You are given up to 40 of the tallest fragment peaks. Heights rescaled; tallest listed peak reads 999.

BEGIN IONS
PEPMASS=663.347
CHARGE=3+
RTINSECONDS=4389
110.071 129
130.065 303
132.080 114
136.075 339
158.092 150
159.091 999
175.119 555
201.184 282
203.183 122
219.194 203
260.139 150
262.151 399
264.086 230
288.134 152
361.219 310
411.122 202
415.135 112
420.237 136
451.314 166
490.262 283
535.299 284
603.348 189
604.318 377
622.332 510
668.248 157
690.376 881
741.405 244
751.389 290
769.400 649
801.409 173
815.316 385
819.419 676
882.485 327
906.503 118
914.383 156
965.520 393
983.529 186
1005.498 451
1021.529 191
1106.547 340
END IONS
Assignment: (+304.21)-TESFLTWESLESVR
Reliability: 99%
Could also be: none
Modifications: an iTRAQ 8-plex tag on the N-terminus | Calculated monoisotopic mass: 1987.0205 Da | Share of listed intensity explained: 70% | Cleavages seen: 11 of 13 | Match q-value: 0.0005 | Residues the ladder does not order: T1-E2, S12-V13
Peak labels:
- y1, 175.119
- y3, 361.219
- y4, 490.262
- y5, 603.348
- y6, 690.376
- y7, 819.419
- y8, 1005.498
- y9, 1106.547
- b2, 535.299
- b3, 622.332
- b4, 769.400
- b5, 882.485
- b6, 983.529
- y1-NH3, 158.092
- y7-H2O, 801.409
- b3-H2O, 604.318
- b4-H2O, 751.389
- b6-H2O, 965.520
- a4, 741.405
- int TW-CO, 260.139
- int TW, 288.134
- imm. W, 159.091

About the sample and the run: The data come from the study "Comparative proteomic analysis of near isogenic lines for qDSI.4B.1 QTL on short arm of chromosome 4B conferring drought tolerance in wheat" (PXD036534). The sample was taken from Triticum aestivum. Sample details: strain: near-isogenic line pair qDSI.4B.1-8; material: flag leaf; time: 7 days after anthesis; fraction: 8. Protease used: trypsin. The spectra were recorded on Q Exactive HF.